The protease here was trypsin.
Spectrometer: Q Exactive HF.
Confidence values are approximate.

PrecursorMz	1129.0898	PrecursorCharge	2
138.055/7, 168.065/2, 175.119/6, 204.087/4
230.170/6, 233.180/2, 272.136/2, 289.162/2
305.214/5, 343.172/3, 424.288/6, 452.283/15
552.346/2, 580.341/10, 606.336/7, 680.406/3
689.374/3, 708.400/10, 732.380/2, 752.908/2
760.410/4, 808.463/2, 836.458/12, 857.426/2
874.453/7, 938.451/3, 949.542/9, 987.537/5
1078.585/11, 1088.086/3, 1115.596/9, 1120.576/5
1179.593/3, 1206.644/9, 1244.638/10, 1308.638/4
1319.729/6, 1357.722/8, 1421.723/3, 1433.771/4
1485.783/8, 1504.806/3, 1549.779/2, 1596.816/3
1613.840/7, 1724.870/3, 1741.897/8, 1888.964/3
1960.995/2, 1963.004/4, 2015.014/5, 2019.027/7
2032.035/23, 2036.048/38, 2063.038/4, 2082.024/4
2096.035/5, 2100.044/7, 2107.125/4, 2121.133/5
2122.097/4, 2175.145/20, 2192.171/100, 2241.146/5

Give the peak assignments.
175.119: y1, 289.162: y2, 606.336: y5, 938.451: y8, 1179.593: y10, 1308.638: y11, 1421.723: y12, 1549.779: y13, 452.283: b1, 580.341: b2, 708.400: b3, 836.458: b4, 949.542: b5, 1078.585: b6, 1206.644: b7, 1319.729: b8, 1433.771: b9, 1504.806: b10, 272.136: y2-NH3, 689.374: y6-CH4SO, 760.410: y7-CH4SO, 874.453: y8-CH4SO, 987.537: y9-CH4SO, 1115.596: y10-CH4SO, 1244.638: y11-CH4SO, 1357.722: y12-CH4SO, 1485.783: y13-CH4SO, 1613.840: y14-CH4SO, 1741.897: y15-CH4SO, 424.288: a1, 552.346: a2, 680.406: a3, 808.463: a4, 1120.576: precursor-NH3 2+, 305.214: tag ion

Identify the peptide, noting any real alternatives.
* (tmtpro)-FQQQLEQLNAM(ox)GFLNR | 0.99

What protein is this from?
Ubiquilin 2 (Ubqln2, D4AA63), residues 596 to 611.